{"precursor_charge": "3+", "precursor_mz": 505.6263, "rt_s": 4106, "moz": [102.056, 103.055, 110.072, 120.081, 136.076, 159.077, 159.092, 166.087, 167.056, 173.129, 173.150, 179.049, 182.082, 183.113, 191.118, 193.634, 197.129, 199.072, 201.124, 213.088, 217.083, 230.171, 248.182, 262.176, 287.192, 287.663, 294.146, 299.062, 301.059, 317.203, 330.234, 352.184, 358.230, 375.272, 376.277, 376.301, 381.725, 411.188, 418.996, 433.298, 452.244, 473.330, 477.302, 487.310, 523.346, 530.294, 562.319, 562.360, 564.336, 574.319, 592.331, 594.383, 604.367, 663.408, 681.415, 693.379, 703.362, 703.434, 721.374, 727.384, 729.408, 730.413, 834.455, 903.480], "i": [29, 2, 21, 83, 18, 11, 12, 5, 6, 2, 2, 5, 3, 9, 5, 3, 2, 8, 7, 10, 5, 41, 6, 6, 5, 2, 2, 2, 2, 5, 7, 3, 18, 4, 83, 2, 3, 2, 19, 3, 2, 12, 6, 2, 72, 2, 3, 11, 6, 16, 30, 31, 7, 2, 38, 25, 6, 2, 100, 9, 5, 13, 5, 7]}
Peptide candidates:
  [TMT6plex]-GAFSEISAFK[TMT6plex]: 0.99
PTMs: a TMT 6/10/11-plex tag on the N-terminus and a TMT 6/10/11-plex tag on K10
Chemical formula: C65[13C]8H113N13[15N]2O19
Calculated mass: 1513.8546 Da
Mass error: +1.6 ppm
Explained intensity: 75%
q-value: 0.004
Observed mass: 1513.857 Da
Residues whose order the peaks leave open: F3-S4
Fragment assignments:
ion	m/z
E immonium	102.056
F immonium	120.081
int(SA)	159.077
int(IS-CO)	173.129
int(IS-H2O)	183.113
int(SE-H2O)	199.072
int(IS)	201.124
int(SE)	217.083
cleaved tag	230.171
y2^2+	262.176
b1	287.192
a2	330.234
b2	358.230
y1	376.277
a3	477.302
y2	523.346
a4	564.336
b4-H2O	574.319
b4	592.331
y3	594.383
y4-H2O	663.408
y4	681.415
a5	693.379
b5-H2O	703.362
b5	721.374
b6	834.455
b7-H2O	903.480

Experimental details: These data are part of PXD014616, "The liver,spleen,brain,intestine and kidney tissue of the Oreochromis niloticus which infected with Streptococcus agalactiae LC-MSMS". The sample analysed here came from Oreochromis niloticus niloticus. Sample details: fraction: 5. Protein cleavage by trypsin. Spectra from Q Exactive, fragmentation method HCD.